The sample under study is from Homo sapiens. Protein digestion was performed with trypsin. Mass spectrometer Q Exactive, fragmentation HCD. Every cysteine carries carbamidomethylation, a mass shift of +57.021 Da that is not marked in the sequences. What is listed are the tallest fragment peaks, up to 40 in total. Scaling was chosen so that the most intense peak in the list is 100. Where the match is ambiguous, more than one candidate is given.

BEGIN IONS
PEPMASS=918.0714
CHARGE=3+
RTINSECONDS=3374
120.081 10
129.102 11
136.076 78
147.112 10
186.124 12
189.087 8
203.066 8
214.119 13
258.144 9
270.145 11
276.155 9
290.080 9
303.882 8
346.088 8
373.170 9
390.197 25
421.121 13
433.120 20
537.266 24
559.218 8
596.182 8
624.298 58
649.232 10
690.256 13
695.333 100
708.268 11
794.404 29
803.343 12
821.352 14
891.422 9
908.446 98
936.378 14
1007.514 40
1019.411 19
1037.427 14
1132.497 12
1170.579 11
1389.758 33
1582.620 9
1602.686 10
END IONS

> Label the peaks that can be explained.
- y1, 147.112
- y2, 276.155
- y3, 390.197
- y4, 537.266
- y5, 624.298
- y6, 695.333
- y7, 794.404
- y8, 908.446
- y9, 1007.514
- y10, 1170.579
- y14, 1602.686
- b2, 189.087
- b6, 708.268
- b7, 821.352
- b8, 936.378
- b9, 1037.427
- b14, 1582.620
- y1-18, 129.102
- y2-18, 258.144
- y3-17, 373.170
- y8-17, 891.422
- b3-18, 270.145
- b5-18, 559.218
- b6-18, 690.256
- b7-18, 803.343
- b9-18, 1019.411
- b10-18, 1132.497
- internal VN-28, 186.124
- internal SD, 203.066
- internal VN, 214.119
- internal CE, 290.080
- internal DDD, 346.088
- internal CEM, 421.121
- internal SDDD, 433.120
- Imm-F, 120.081
- Imm-Y, 136.076

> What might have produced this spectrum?
TSVCEMLDTLSDDDYVNVASFNEK
Estimated confidence: near certain, 99%

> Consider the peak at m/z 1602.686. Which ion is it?
You are looking at y14 at m/z 1602.686, which corresponds to the last 14 residues (SDDDYVNVASFNEK), charge 1+.

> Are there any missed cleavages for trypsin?
It has none.

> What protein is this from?
Voltage-dependent calcium channel subunit alpha-2/delta-2 (CACNA2D2, Q9NY47), residues 312 to 335.

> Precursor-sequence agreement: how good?
Calculated m/z: 918.0703; error: +1.2 ppm.